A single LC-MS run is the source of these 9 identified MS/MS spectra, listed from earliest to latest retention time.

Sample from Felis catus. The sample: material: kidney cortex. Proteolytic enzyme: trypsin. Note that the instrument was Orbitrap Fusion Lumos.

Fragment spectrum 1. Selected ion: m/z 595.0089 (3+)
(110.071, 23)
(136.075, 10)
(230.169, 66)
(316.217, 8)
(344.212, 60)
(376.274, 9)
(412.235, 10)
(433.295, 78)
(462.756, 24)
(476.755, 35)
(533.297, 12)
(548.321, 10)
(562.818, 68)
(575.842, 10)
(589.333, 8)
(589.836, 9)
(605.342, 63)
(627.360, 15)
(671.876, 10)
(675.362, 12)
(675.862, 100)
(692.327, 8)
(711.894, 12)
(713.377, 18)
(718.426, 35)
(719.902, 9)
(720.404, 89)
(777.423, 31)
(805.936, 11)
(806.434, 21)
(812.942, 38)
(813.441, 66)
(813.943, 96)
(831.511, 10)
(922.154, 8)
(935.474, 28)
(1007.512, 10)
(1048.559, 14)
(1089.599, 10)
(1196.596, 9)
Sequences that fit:
* (tmt)-NPPREEIIGDGK(tmt) 99%
Precursor mass error: +0.4 ppm
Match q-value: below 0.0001
Precursor neutral mass: 1782.005 Da
Identified fragments:
(110.071, 23) ?
(136.075, 10) ?
(230.169, 66) tag ion
(316.217, 8) a1
(344.212, 60) b1
(376.274, 9) y1
(412.235, 10) b5++
(433.295, 78) y2
(462.756, 24) ?
(476.755, 35) b6++
(533.297, 12) b7++
(548.321, 10) y3
(562.818, 68) ?
(575.842, 10) ?
(589.333, 8) prec-NH3+++
(589.836, 9) b8++
(605.342, 63) y4
(627.360, 15) ?
(671.876, 10) y10++
(675.362, 12) ?
(675.862, 100) b10++
(692.327, 8) ?
(711.894, 12) y11-NH3++
(713.377, 18) ?
(718.426, 35) y5
(719.902, 9) ?
(720.404, 89) y11++
(777.423, 31) ?
(805.936, 11) ?
(806.434, 21) b5-NH3
(812.942, 38) ?
(813.441, 66) ?
(813.943, 96) ?
(831.511, 10) y6
(922.154, 8) ?
(935.474, 28) b6-NH3
(1007.512, 10) ?
(1048.559, 14) b7-NH3
(1089.599, 10) y8
(1196.596, 9) ?

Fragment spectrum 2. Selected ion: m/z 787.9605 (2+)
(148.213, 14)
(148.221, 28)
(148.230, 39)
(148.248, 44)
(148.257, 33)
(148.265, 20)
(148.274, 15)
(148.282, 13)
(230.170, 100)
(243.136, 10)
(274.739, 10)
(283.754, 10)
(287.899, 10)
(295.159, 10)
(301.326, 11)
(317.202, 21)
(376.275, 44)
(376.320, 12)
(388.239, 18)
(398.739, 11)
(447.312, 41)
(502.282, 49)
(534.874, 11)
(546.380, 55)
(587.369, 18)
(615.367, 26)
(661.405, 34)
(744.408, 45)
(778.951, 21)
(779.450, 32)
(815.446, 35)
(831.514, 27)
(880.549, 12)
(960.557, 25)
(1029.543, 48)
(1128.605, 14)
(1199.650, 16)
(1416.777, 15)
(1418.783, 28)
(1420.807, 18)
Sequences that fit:
* (tmt)-SANIEAVDVAK(tmt) 99%
Precursor mass error: -1.1 ppm
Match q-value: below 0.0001
Precursor neutral mass: 1573.906 Da
Identified fragments:
(148.213, 14) ?
(148.221, 28) ?
(148.230, 39) ?
(148.248, 44) ?
(148.257, 33) ?
(148.265, 20) ?
(148.274, 15) ?
(148.282, 13) ?
(230.170, 100) tag ion
(243.136, 10) internal IE
(274.739, 10) ?
(283.754, 10) ?
(287.899, 10) ?
(295.159, 10) ?
(301.326, 11) ?
(317.202, 21) b1
(376.275, 44) y1
(376.320, 12) ?
(388.239, 18) b2
(398.739, 11) ?
(447.312, 41) y2
(502.282, 49) b3
(534.874, 11) ?
(546.380, 55) y3
(587.369, 18) a4
(615.367, 26) b4
(661.405, 34) y4
(744.408, 45) b5
(778.951, 21) prec-H2O++
(779.450, 32) prec-NH3++
(815.446, 35) b6
(831.514, 27) y6
(880.549, 12) ?
(960.557, 25) y7
(1029.543, 48) b8
(1128.605, 14) b9
(1199.650, 16) b10
(1416.777, 15) ?
(1418.783, 28) ?
(1420.807, 18) ?

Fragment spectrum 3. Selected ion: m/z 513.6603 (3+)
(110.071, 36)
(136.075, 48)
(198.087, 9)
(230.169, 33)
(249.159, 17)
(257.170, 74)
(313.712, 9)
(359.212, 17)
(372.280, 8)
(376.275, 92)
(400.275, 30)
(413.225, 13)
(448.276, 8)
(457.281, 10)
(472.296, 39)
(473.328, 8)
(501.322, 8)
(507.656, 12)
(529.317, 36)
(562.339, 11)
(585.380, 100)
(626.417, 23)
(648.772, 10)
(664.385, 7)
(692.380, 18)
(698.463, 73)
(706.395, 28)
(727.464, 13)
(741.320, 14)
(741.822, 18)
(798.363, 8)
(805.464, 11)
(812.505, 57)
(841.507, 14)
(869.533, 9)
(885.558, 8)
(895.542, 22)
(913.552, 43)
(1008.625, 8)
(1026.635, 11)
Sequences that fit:
* (tmt)-EILINTLHK(tmt) 99%
Precursor mass error: -0.4 ppm
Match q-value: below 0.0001
Precursor neutral mass: 1537.959 Da
Identified fragments:
(110.071, 36) imm. H
(136.075, 48) ?
(198.087, 9) ?
(230.169, 33) tag ion
(249.159, 17) ?
(257.170, 74) y2++
(313.712, 9) y3++
(359.212, 17) b1
(372.280, 8) ?
(376.275, 92) y1
(400.275, 30) ?
(413.225, 13) ?
(448.276, 8) ?
(457.281, 10) ?
(472.296, 39) b2
(473.328, 8) ?
(501.322, 8) ?
(507.656, 12) prec-H2O+++
(529.317, 36) ?
(562.339, 11) ?
(585.380, 100) b3
(626.417, 23) y3
(648.772, 10) ?
(664.385, 7) ?
(692.380, 18) ?
(698.463, 73) b4
(706.395, 28) ?
(727.464, 13) y4
(741.320, 14) ?
(741.822, 18) ?
(798.363, 8) ?
(805.464, 11) ?
(812.505, 57) b5
(841.507, 14) y5
(869.533, 9) ?
(885.558, 8) a6
(895.542, 22) b6-H2O
(913.552, 43) b6
(1008.625, 8) b7-H2O
(1026.635, 11) b7

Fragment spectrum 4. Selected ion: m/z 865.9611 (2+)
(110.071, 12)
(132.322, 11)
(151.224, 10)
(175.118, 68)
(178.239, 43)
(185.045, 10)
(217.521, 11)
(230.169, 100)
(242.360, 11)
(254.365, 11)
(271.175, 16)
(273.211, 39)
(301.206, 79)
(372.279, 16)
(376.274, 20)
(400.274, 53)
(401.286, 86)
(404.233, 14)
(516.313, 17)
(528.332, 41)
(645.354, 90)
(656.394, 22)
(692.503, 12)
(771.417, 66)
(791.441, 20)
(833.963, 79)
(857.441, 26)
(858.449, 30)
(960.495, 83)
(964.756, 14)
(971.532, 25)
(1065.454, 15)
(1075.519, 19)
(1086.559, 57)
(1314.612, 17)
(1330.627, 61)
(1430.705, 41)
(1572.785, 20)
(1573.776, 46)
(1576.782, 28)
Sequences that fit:
* (tmt)-AVQQDSLDEDLIR 99%
Precursor mass error: +1.6 ppm
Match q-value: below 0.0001
Precursor neutral mass: 1729.908 Da
Identified fragments:
(110.071, 12) ?
(132.322, 11) ?
(151.224, 10) ?
(175.118, 68) y1
(178.239, 43) ?
(185.045, 10) ?
(217.521, 11) ?
(230.169, 100) tag ion
(242.360, 11) ?
(254.365, 11) ?
(271.175, 16) y2-NH3
(273.211, 39) a1
(301.206, 79) b1
(372.279, 16) a2
(376.274, 20) ?
(400.274, 53) b2
(401.286, 86) y3
(404.233, 14) ?
(516.313, 17) y4
(528.332, 41) b3
(645.354, 90) y5
(656.394, 22) b4
(692.503, 12) ?
(771.417, 66) b5
(791.441, 20) ?
(833.963, 79) ?
(857.441, 26) prec-NH3++
(858.449, 30) b6
(960.495, 83) y8
(964.756, 14) ?
(971.532, 25) b7
(1065.454, 15) ?
(1075.519, 19) y9
(1086.559, 57) b8
(1314.612, 17) y11-NH3
(1330.627, 61) b10
(1430.705, 41) y12
(1572.785, 20) ?
(1573.776, 46) ?
(1576.782, 28) ?

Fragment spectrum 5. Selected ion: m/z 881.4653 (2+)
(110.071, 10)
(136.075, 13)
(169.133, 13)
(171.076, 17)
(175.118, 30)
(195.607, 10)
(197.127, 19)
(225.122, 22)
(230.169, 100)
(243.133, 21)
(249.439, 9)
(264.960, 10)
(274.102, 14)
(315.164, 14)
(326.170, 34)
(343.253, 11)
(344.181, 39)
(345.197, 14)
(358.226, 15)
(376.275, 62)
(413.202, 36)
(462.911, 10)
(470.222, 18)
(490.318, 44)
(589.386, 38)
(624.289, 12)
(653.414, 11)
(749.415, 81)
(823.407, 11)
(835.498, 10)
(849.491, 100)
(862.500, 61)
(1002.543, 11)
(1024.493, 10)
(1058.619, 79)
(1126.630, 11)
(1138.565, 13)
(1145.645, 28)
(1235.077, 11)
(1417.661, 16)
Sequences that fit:
* (ac)-SITSGESPVLC(cam)VNK(tmt) 99%
Precursor mass error: -1.2 ppm
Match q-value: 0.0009
Precursor neutral mass: 1760.916 Da
Identified fragments:
(110.071, 10) ?
(136.075, 13) ?
(169.133, 13) internal PV-CO
(171.076, 17) ?
(175.118, 30) ?
(195.607, 10) ?
(197.127, 19) internal PV
(225.122, 22) b2-H2O
(230.169, 100) tag ion
(243.133, 21) b2
(249.439, 9) ?
(264.960, 10) ?
(274.102, 14) internal SGE
(315.164, 14) ?
(326.170, 34) b3-H2O
(343.253, 11) ?
(344.181, 39) b3
(345.197, 14) ?
(358.226, 15) ?
(376.275, 62) y1
(413.202, 36) b4-H2O
(462.911, 10) ?
(470.222, 18) b5-H2O
(490.318, 44) y2
(589.386, 38) y3
(624.289, 12) ?
(653.414, 11) ?
(749.415, 81) y4
(823.407, 11) ?
(835.498, 10) ?
(849.491, 100) ?
(862.500, 61) y5
(1002.543, 11) ?
(1024.493, 10) ?
(1058.619, 79) y7
(1126.630, 11) ?
(1138.565, 13) ?
(1145.645, 28) y8
(1235.077, 11) ?
(1417.661, 16) ?

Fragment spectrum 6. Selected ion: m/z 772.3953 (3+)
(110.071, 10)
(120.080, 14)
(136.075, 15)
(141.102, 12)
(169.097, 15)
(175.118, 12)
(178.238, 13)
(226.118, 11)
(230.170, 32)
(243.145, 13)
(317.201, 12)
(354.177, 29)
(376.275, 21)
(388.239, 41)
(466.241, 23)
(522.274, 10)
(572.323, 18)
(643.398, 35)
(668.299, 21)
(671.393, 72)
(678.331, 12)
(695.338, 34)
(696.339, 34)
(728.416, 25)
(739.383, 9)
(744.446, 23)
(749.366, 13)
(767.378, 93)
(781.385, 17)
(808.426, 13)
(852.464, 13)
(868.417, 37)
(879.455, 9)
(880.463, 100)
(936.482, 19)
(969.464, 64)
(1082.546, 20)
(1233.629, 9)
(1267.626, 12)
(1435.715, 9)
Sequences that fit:
* (tmt)-YESSALPAGQLTSLSDYAGR 99%
Precursor mass error: -0.1 ppm
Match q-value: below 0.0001
Precursor neutral mass: 2314.164 Da
Identified fragments:
(110.071, 10) ?
(120.080, 14) ?
(136.075, 15) imm. Y
(141.102, 12) internal PA-CO
(169.097, 15) internal PA
(175.118, 12) y1
(178.238, 13) ?
(226.118, 11) internal PAG
(230.170, 32) tag ion
(243.145, 13) ?
(317.201, 12) ?
(354.177, 29) internal PAGQ
(376.275, 21) ?
(388.239, 41) ?
(466.241, 23) y4
(522.274, 10) b2
(572.323, 18) ?
(643.398, 35) ?
(668.299, 21) y6
(671.393, 72) ?
(678.331, 12) b4-H2O
(695.338, 34) ?
(696.339, 34) b4
(728.416, 25) ?
(739.383, 9) a5
(744.446, 23) ?
(749.366, 13) b5-H2O
(767.378, 93) b5
(781.385, 17) y7
(808.426, 13) ?
(852.464, 13) a6
(868.417, 37) y8
(879.455, 9) ?
(880.463, 100) b6
(936.482, 19) ?
(969.464, 64) y9
(1082.546, 20) y10
(1233.629, 9) b10
(1267.626, 12) y12
(1435.715, 9) y14

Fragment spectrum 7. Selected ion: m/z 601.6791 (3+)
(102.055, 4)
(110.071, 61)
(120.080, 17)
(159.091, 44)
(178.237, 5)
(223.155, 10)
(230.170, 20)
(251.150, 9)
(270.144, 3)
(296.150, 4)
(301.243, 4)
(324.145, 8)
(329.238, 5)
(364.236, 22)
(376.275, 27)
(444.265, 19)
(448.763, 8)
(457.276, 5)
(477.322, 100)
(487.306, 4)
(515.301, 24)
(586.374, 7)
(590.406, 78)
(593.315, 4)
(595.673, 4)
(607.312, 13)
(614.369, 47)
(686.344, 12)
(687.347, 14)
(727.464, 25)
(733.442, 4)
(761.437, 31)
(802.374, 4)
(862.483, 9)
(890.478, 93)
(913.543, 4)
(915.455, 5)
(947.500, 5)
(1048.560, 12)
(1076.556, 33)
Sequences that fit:
* (tmt)-VDAVFEWHITK(tmt) 99%
Precursor mass error: +1.2 ppm
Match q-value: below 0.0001
Precursor neutral mass: 1802.015 Da
Identified fragments:
(102.055, 4) imm. E
(110.071, 61) imm. H
(120.080, 17) imm. F
(159.091, 44) imm. W
(178.237, 5) ?
(223.155, 10) internal HI-CO
(230.170, 20) tag ion
(251.150, 9) internal HI
(270.144, 3) ?
(296.150, 4) internal WH-CO
(301.243, 4) a1
(324.145, 8) internal WH
(329.238, 5) b1
(364.236, 22) y4++
(376.275, 27) y1
(444.265, 19) b2
(448.763, 8) y5-NH3++
(457.276, 5) y5++
(477.322, 100) y2
(487.306, 4) a3
(515.301, 24) b3
(586.374, 7) a4
(590.406, 78) y3
(593.315, 4) ?
(595.673, 4) prec-H2O+++
(607.312, 13) b8++
(614.369, 47) b4
(686.344, 12) ?
(687.347, 14) ?
(727.464, 25) y4
(733.442, 4) a5
(761.437, 31) b5
(802.374, 4) ?
(862.483, 9) a6
(890.478, 93) b6
(913.543, 4) y5
(915.455, 5) ?
(947.500, 5) ?
(1048.560, 12) a7
(1076.556, 33) b7

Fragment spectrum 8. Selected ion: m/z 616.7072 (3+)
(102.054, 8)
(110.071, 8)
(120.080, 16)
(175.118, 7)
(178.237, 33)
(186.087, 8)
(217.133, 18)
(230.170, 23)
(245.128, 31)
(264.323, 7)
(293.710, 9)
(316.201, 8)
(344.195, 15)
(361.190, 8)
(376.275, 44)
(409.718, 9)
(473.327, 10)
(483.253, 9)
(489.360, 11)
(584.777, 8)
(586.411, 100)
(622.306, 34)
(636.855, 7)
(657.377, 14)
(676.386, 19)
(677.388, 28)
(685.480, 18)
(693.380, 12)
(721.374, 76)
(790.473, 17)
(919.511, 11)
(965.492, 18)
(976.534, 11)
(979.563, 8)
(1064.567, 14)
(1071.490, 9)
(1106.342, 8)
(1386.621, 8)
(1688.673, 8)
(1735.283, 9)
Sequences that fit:
* (tmt)-SSM(ox)AVPFVVVPLK(tmt) 99%
Precursor mass error: +0.1 ppm
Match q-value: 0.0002
Precursor neutral mass: 1847.100 Da
Identified fragments:
(102.054, 8) ?
(110.071, 8) ?
(120.080, 16) imm. F
(175.118, 7) ?
(178.237, 33) ?
(186.087, 8) ?
(217.133, 18) internal PF-CO
(230.170, 23) tag ion
(245.128, 31) internal PF
(264.323, 7) ?
(293.710, 9) y3++
(316.201, 8) ?
(344.195, 15) internal VPF
(361.190, 8) ?
(376.275, 44) y1
(409.718, 9) ?
(473.327, 10) ?
(483.253, 9) ?
(489.360, 11) y2
(584.777, 8) ?
(586.411, 100) y3
(622.306, 34) b4
(636.855, 7) ?
(657.377, 14) b5-CH4SO
(676.386, 19) ?
(677.388, 28) ?
(685.480, 18) y4
(693.380, 12) a5
(721.374, 76) b5
(790.473, 17) ?
(919.511, 11) ?
(965.492, 18) b7
(976.534, 11) ?
(979.563, 8) ?
(1064.567, 14) b8
(1071.490, 9) ?
(1106.342, 8) ?
(1386.621, 8) ?
(1688.673, 8) ?
(1735.283, 9) ?

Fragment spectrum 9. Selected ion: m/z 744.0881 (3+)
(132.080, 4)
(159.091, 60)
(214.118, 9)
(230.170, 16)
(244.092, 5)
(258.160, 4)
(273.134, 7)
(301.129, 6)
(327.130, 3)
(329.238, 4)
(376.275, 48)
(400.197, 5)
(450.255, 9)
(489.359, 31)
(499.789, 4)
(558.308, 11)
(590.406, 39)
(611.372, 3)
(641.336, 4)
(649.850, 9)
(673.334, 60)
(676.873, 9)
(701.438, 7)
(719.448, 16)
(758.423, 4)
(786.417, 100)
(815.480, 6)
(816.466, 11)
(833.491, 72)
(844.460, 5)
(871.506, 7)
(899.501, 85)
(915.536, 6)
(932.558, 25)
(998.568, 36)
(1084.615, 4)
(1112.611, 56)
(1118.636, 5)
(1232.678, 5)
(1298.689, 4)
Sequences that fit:
* (tmt)-VNDDIIVNWVNETLK(tmt) 99%
Precursor mass error: +0.6 ppm
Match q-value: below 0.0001
Precursor neutral mass: 2229.242 Da
Identified fragments:
(132.080, 4) ?
(159.091, 60) imm. W
(214.118, 9) internal VN
(230.170, 16) tag ion
(244.092, 5) internal NE
(258.160, 4) ?
(273.134, 7) internal NW-CO
(301.129, 6) internal NW
(327.130, 3) ?
(329.238, 4) b1
(376.275, 48) y1
(400.197, 5) internal VNW
(450.255, 9) ?
(489.359, 31) y2
(499.789, 4) ?
(558.308, 11) b3
(590.406, 39) y3
(611.372, 3) ?
(641.336, 4) ?
(649.850, 9) ?
(673.334, 60) b4
(676.873, 9) ?
(701.438, 7) y4-H2O
(719.448, 16) y4
(758.423, 4) a5
(786.417, 100) b5
(815.480, 6) y5-H2O
(816.466, 11) y5-NH3
(833.491, 72) y5
(844.460, 5) ?
(871.506, 7) a6
(899.501, 85) b6
(915.536, 6) y6-NH3
(932.558, 25) y6
(998.568, 36) b7
(1084.615, 4) a8
(1112.611, 56) b8
(1118.636, 5) y7
(1232.678, 5) y8
(1298.689, 4) b9